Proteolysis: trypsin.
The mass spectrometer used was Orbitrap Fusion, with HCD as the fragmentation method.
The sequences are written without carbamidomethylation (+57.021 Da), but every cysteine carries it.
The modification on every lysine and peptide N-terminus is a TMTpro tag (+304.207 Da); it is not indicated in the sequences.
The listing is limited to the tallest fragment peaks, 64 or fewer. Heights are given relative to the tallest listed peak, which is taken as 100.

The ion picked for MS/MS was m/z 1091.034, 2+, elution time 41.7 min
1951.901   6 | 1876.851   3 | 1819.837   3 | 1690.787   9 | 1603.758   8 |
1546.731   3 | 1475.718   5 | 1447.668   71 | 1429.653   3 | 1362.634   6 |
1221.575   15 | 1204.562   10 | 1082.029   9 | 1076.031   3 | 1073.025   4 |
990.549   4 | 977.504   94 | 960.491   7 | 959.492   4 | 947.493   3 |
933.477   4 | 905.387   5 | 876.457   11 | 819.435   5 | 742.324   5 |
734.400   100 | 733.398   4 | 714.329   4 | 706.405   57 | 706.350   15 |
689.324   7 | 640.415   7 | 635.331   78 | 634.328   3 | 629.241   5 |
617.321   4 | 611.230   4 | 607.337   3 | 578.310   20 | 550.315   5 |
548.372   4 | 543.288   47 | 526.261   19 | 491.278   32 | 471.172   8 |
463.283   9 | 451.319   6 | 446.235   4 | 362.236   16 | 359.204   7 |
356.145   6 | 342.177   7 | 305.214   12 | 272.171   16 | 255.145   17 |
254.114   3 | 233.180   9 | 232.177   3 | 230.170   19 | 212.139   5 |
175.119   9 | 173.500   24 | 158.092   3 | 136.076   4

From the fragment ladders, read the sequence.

The precursor ion (m/z 1091.034, charge 2+) has a neutral mass of 2180.053 Da.

y series | from C-terminus | start H2O + H+ (19.018):
y1 175.119: +156.101 = R
y2 272.171: +97.052 = P
y3 359.204: +87.033 = S
y4 446.235: +87.031 = S
y5 543.288: +97.053 = P
y6 706.350: +163.062 = Y
y7 819.435: +113.085 = L/I
y8 876.457: +57.022 = G
y9 977.504: +101.047 = T
y11 1221.575: +244.071 = a gap consistent with D + E, or M(+15.99) + P
y13 1447.668: +226.093 = a gap consistent with E + P
y14 1546.731: +99.063 = V
y15 1603.758: +57.027 = G
y16 1690.787: +87.029 = S
y17 1819.837: +129.050 = E
Last y ion to MH+: 361.22 = G with the terminal +304.21

b fragments, read from the N-terminus, starting with one proton (1.007):
b1 362.236: +361.229 = G with the terminal +304.21
b2 491.278: +129.042 = E
b3 578.310: +87.032 = S
b4 635.331: +57.021 = G
b5 734.400: +99.069 = V
b7 960.491: +226.091 = a gap consistent with E + P
b9 1204.562: +244.071 = a gap consistent with D + E, or M(+15.99) + P
b11 1362.634: +158.072 = a gap consistent with A + S, or G + T
b12 1475.718: +113.084 = L/I

So far the sequence reads GESGV{226.091}{244.071}TGLYPSSPR, with masses in place of the unread parts. Mass does not tell L from I, so L stands for either.

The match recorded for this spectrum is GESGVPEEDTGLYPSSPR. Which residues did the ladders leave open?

PE weighs 226.095, for the gap of 226.091.
ED weighs 244.070, for the gap of 244.071.
Its calculated mass is 2180.056 Da, and the precursor gives 2180.053.

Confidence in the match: 99%
Peak assignments:
136.076	immonium Y
158.092	y1-17
175.119	y1
255.145	y2-17
272.171	y2
305.214	intact tag
342.177	y3-17
356.145	int PEE
359.204	y3
362.236	b1
446.235	y4
463.283	a2
471.172	int PEED
491.278	b2
526.261	y5-17
543.288	y5
550.315	a3
578.310	b3
607.337	a4
617.321	b4-18
629.241	int PEEDTG
635.331	b4
689.324	y6-17
706.350	y6
706.405	a5
734.400	b5
819.435	y7
876.457	y8
959.492	y9-18
960.491	b7
977.504	y9
1082.029	prec-18^2+
1204.562	b9
1221.575	y11
1362.634	b11
1429.653	y13-18
1447.668	y13
1475.718	b12
1546.731	y14
1603.758	y15
1690.787	y16
1819.837	y17